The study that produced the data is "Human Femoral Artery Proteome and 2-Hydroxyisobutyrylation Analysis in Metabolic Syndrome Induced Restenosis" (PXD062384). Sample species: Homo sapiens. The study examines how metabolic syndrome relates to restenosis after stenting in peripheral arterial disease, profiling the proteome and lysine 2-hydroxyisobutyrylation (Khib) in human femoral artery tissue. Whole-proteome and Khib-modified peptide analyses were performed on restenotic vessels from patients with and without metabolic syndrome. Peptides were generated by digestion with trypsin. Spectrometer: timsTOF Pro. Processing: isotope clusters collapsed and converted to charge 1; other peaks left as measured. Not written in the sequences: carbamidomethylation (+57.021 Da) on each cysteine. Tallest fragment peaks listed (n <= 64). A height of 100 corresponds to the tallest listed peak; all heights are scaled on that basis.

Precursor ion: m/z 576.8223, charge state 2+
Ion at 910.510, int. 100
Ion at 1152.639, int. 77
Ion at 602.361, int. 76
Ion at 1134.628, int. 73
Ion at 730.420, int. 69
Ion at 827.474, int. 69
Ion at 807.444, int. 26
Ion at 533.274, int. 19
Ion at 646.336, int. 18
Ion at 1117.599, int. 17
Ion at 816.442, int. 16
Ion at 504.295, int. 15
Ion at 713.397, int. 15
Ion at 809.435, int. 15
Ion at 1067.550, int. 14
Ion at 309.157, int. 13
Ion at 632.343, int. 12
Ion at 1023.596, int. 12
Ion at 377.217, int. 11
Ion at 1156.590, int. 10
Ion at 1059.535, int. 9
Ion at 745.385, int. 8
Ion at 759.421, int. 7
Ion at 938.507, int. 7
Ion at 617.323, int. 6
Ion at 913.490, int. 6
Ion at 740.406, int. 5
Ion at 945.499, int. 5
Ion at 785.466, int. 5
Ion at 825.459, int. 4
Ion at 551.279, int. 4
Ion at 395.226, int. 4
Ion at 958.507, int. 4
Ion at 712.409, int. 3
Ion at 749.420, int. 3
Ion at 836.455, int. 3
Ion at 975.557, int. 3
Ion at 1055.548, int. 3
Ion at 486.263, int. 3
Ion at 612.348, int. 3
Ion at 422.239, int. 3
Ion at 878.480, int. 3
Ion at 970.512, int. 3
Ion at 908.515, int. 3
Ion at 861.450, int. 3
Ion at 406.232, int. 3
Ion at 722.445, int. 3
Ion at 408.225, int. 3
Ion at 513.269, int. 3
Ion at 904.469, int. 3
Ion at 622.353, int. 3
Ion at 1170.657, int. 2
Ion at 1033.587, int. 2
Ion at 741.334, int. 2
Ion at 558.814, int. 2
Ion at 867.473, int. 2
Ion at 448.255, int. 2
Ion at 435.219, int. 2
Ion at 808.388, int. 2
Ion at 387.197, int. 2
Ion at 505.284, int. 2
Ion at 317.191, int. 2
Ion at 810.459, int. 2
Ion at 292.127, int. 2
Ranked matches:
* ELT(-h2o)PQVVSAAR, probability 90%
Modified residues: dehydration on T3
Molecular formula: C50H85N15O16
Calculated monoisotopic mass: 1151.6299 Da
Error: +0.2 ppm
Backbone bonds with an ion: 7 of 10
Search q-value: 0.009
Protein: Vinculin (VCL, P18206)
Position in protein: 670-680
Observed mass: 1151.630 Da
Explained peaks:
309.157	internal-T(-h2o)PQ
317.191	y3
387.197	y4-NH3
408.225	internal-T(-h2o)PQV
422.239	internal-LT(-h2o)PQ
486.263	y5-NH3
533.274	b5-H2O
551.279	b5
602.361	y6
632.343	b6-H2O
712.409	y7-H2O
713.397	y7-NH3
730.420	y7
749.420	b7
827.474	y8
836.455	b8
910.510	y9
1023.596	y10
1152.639	precursor